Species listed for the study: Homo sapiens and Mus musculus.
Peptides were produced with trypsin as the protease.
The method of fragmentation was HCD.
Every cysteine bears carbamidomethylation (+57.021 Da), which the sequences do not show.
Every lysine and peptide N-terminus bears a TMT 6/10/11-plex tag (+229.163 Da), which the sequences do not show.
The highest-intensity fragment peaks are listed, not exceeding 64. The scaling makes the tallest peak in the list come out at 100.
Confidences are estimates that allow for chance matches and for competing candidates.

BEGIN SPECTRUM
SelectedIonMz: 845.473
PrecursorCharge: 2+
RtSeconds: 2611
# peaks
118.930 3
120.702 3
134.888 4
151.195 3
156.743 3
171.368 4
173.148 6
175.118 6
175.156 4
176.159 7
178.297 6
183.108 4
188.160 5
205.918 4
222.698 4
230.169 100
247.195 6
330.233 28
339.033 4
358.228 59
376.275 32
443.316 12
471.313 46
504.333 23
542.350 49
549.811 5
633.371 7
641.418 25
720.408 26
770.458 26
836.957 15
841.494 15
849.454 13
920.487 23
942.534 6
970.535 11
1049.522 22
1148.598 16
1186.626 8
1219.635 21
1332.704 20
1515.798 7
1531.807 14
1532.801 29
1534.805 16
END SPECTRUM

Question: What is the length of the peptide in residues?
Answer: It contains 11 residues.

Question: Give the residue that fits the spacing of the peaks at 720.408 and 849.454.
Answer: Difference 129.046, in line with glutamate (E) (residue mass 129.043).

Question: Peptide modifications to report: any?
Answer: No, none.

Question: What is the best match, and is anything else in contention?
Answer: {"QLAVEAESEQK": "99%"}

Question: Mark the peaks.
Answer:
tag ion 230.169
b1 358.228
b3 542.350
b2 471.313
y1 376.275
a1 330.233
y4 720.408
b5 770.458
b4 641.418
y6 920.487
y2 504.333
y7 1049.522
y9 1219.635
y10 1332.704
y8 1148.598
precursor-NH3++ 836.957
b6 841.494
y5 849.454
a2 443.316
b7 970.535
b9 1186.626
y3 633.371